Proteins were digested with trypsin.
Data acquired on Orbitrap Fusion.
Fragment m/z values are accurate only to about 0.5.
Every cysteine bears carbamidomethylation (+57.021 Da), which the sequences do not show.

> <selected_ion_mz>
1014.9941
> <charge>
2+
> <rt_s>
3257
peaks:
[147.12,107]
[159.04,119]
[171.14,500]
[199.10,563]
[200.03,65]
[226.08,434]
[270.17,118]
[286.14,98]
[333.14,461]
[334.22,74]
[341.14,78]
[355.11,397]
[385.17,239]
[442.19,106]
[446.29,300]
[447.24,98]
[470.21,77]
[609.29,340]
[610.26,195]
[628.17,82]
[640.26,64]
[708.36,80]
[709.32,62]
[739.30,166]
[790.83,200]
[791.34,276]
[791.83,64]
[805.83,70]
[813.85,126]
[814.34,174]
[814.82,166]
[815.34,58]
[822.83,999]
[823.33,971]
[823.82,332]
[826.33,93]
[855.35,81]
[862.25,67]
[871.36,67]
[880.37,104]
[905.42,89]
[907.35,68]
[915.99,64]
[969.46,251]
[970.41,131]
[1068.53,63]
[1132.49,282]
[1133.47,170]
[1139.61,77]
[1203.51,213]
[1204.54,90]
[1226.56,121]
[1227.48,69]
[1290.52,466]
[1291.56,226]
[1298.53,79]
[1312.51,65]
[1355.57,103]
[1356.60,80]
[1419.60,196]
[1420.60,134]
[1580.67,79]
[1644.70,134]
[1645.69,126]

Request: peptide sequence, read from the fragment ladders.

Precursor m/z = 1014.9941, charge = 2+, neutral mass = 2027.974 Da.

From a start of water plus a proton (19.018), the y ions read from the C-terminal end:
y1 147.12: +128.10 = K/Q
y2 333.14: +186.02 = W
y3 446.29: +113.15 = L/I
y4 609.29: +163.00 = Y
y5 708.36: +99.07 = V
y6 855.35: +146.99 = a gap consistent with F, or M(+15.99)
y7 969.46: +114.11 = N
y8 1132.49: +163.03 = Y
y9 1203.51: +71.02 = A
y10 1290.52: +87.01 = S
y11 1419.60: +129.08 = E
y13 1644.70: +225.10 = perhaps K/Q + P (order unknown)
Gap between the last y ion and the whole peptide (MH+): 384.28 = a gap (residues unknown)

Starting from a proton (1.007), the b series reads from the N-terminus:
b2 199.10: +198.09 = perhaps P + T, or V + V (order unknown)
b3 270.17: +71.07 = A
b4 385.17: +115.00 = D
b6 610.26: +225.09 = perhaps K/Q + P (order unknown)
b7 739.30: +129.04 = E
b8 826.33: +87.03 = S
b? 1420.60: +594.27 = a gap (residues unknown)

Partial sequence: (198.09 Da)AD(225.09 Da)ESAYN(146.99 Da)VYLW(K/Q). L is written for L/I.

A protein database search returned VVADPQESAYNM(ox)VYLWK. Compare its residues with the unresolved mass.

Gap 198.09 -> VV (198.137)
Gap 225.09 -> PQ (225.111)
Gap 146.99 -> M(ox) (147.035)
Whole peptide: calculated 2027.966 Da, measured 2027.974.

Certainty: 99%
Assignments:
mz,ion
147.12,y1
333.14,y2
446.29,y3
609.29,y4
708.36,y5
855.35,y6
969.46,y7
1132.49,y8
1203.51,y9
1290.52,y10
1419.60,y11
1644.70,y13
822.83,y13++
915.99,y15++
199.10,b2
270.17,b3
385.17,b4
610.26,b6
739.30,b7
826.33,b8
1420.60,b13
813.85,y13-H2O++
871.36,y14-H2O++
171.14,a2
880.37,b9-NH3 or y14++
159.04,immonium W
447.24,y3 isotope
970.41,y7 isotope
1133.47,y8 isotope
1204.54,y9 isotope
1291.56,y10 isotope
1645.69,y13 isotope